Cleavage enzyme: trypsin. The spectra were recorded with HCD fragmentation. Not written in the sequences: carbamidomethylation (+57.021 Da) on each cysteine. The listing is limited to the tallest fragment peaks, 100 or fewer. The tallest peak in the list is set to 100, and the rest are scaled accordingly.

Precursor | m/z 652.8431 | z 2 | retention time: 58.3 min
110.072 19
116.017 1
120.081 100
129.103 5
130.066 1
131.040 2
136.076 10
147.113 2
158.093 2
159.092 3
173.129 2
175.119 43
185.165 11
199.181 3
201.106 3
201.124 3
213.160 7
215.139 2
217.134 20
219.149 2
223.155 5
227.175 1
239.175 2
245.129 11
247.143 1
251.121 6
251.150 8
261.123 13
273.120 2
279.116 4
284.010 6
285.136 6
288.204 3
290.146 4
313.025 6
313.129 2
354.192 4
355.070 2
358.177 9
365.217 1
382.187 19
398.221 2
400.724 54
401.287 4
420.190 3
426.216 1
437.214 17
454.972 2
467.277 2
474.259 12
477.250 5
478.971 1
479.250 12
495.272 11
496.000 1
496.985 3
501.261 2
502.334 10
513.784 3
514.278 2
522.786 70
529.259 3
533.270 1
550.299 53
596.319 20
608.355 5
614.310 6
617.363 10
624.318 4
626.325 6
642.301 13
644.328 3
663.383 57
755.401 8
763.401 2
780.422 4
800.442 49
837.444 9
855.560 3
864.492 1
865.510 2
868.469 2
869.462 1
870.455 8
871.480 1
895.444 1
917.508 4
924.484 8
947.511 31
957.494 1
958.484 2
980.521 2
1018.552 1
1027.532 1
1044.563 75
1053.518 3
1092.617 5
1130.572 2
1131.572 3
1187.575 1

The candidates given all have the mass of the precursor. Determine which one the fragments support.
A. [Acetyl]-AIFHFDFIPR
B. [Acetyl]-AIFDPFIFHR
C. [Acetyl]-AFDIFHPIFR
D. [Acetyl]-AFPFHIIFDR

Option: D; peptide: [Acetyl]-AFPFHIIFDR.

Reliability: 99%
Interpreted peaks: 110.072 (Imm-H), 120.081 (Imm-F), 158.093 (y1-NH3), 175.119 (y1), 199.181 (int. II-CO), 217.134 (int. FP-CO), 223.155 (int. HI-CO), 227.175 (int. II), 245.129 (int. FP), 251.150 (int. HI), 261.123 (b2), 273.120 (y2-NH3), 285.136 (int. FH), 290.146 (y2), 358.177 (b3), 382.187 (int. PFH), 398.221 (int. FHI), 400.724 (y6^2+), 420.190 (y3-NH3), 437.214 (y3), 474.259 (y7^2+), 495.272 (int. PFHI), 513.784 (y8-H2O^2+), 522.786 (y8^2+), 529.259 (int. FPFH), 533.270 (y4-NH3), 550.299 (y4), 596.319 (y9^2+), 608.355 (int. PFHII), 614.310 (a5), 642.301 (b5), 644.328 (parent-NH3^2+), 663.383 (y5), 800.442 (y6), 868.469 (b7), 947.511 (y7), 1027.532 (y8-NH3), 1044.563 (y8), 1130.572 (b9)